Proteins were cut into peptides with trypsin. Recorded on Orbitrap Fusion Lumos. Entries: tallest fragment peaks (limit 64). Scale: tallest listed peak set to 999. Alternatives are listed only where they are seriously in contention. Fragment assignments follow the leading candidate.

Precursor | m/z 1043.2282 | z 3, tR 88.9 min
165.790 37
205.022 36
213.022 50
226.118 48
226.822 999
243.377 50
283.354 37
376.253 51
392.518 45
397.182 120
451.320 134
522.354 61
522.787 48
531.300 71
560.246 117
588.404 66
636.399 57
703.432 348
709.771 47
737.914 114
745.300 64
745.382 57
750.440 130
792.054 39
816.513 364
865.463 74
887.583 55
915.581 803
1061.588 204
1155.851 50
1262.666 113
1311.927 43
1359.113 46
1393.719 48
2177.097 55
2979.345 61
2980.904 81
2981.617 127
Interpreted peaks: 915.58: b6 | 816.51: b5 | 703.43: b4 | 1061.59: y7 | 451.32: y1 | 750.44: y4 | 397.18: PQGN internal | 560.25: PQGNY internal | 1262.67: y10 | 865.46: y5 | 531.30: y7(2+) | 588.40: b3 | 522.35: y2 | 636.40: y3 | 745.38: y12-NH3(2+) | 887.58: a6 | 376.25: b1 | 522.79: y7-NH3(2+) | 1393.72: y11 | 226.12: PQ internal
Candidate: [+304.2071]-ALVDIVPQGNYFLMGGSPVDNNAK[+304.2071] (very high)
Modifications: a TMTpro tag on the N-terminus and a TMTpro tag on K24
Precursor mass error: -1.3 ppm
Share of listed intensity explained: 60%
Backbone bonds with an ion: 13 of 23